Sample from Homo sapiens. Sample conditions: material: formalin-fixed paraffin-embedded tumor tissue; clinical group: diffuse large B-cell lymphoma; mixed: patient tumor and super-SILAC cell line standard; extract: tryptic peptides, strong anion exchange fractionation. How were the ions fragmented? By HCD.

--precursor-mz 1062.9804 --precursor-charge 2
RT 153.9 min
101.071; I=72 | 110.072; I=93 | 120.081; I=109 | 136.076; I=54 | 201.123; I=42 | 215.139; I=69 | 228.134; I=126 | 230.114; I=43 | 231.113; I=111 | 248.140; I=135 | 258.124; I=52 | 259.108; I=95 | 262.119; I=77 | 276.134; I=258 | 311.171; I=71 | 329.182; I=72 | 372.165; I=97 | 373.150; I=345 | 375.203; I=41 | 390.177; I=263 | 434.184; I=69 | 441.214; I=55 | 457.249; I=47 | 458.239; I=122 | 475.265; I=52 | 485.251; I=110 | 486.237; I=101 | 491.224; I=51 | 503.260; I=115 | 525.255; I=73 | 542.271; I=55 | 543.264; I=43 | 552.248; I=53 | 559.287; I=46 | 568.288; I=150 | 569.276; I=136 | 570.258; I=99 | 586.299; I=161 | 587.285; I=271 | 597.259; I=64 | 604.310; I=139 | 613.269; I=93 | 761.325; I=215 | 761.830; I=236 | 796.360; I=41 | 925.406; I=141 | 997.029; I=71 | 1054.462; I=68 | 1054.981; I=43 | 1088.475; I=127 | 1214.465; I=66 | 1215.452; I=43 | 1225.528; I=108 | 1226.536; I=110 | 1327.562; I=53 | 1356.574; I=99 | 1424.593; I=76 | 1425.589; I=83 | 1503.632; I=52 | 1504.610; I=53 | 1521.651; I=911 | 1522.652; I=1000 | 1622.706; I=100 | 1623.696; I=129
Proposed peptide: QFNLTPPIC[Carbamidomethyl]EQAEYHMF, 99%
PTMs: carbamidomethylation on C9; Formula: C96H137N23O28S2; Bonds covered: 9 of 16; Protein match: Voltage-gated potassium channel subunit beta-2 (KCNAB2, Q13303); Observed mass: 2123.946 Da; Residues the ladder does not order: Q1-F2, C9-E13, H15-F17
Annotated peaks: 101.071 a1+, 110.072 immonium H, 120.081 immonium F, 136.076 immonium Y, 215.139 LT internal, 228.134 NL internal, 248.140 a2+, 258.124 b2-H2O+, 259.108 b2-NH3+, 262.119 FN internal, 276.134 b2+, 311.171 NLT-H2O internal, 329.182 NLT internal, 372.165 b3-H2O+, 373.150 b3-NH3+, 375.203 FNL internal, 390.177 b3+, 434.184 y3+, 475.265 a4+, 485.251 b4-H2O+, 486.237 b4-NH3+, 503.260 b4+, 586.299 b5-H2O+, 587.285 b5-NH3+, 597.259 y4+, 604.310 b5+, 761.325 y12++, 761.830 y12++ 13C, 925.406 y15++, 1054.462 prec-NH3++, 1214.465 y9+, 1327.562 y10+, 1424.593 y11+, 1425.589 y11+ 13C, 1503.632 y12-H2O+, 1504.610 y12-NH3+, 1521.651 y12+, 1522.652 y12+ 13C, 1622.706 y13+, 1623.696 y13+ 13C